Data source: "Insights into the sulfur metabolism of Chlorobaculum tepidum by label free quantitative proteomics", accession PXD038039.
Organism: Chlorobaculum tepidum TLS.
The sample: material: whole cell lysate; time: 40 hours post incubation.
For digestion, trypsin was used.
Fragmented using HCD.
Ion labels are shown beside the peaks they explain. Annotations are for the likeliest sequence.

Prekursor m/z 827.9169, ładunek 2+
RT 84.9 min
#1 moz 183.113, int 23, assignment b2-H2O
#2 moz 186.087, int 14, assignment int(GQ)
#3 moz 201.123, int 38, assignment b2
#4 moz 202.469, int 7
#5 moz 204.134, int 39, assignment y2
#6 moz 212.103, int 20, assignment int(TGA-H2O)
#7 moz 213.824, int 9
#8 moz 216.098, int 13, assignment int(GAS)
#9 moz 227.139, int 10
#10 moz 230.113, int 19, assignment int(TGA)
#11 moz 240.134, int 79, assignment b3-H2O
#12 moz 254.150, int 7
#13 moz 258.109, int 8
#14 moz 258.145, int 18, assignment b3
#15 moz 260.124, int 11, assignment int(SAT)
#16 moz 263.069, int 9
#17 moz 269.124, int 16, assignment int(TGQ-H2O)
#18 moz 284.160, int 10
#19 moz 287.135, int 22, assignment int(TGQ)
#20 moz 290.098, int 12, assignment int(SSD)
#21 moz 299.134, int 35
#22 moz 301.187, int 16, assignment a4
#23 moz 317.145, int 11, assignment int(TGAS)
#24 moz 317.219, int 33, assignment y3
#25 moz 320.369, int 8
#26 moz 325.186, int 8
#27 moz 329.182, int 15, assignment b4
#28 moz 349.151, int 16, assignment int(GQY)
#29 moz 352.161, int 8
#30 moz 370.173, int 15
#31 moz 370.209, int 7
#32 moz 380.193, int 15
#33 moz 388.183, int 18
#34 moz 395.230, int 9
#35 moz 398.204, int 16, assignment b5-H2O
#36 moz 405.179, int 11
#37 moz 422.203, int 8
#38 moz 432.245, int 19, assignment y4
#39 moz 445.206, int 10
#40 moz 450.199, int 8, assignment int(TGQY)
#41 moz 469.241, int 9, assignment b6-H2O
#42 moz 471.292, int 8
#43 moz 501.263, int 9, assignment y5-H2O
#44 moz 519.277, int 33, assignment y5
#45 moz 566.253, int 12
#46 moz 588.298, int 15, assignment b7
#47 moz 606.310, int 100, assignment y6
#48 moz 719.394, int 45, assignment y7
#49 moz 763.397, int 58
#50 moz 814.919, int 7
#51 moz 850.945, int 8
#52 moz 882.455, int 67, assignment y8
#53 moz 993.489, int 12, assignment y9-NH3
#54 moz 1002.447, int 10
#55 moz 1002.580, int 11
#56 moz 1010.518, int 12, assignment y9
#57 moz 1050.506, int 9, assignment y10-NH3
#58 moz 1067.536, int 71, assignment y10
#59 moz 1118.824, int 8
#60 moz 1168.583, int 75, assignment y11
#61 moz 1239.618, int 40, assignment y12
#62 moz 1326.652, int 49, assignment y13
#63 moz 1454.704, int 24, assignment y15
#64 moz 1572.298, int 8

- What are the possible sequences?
  VTGASATGQYISSDLGK (0.99)

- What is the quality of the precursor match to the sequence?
  Calculated m/z 827.9178 implies an error of -1.0 ppm.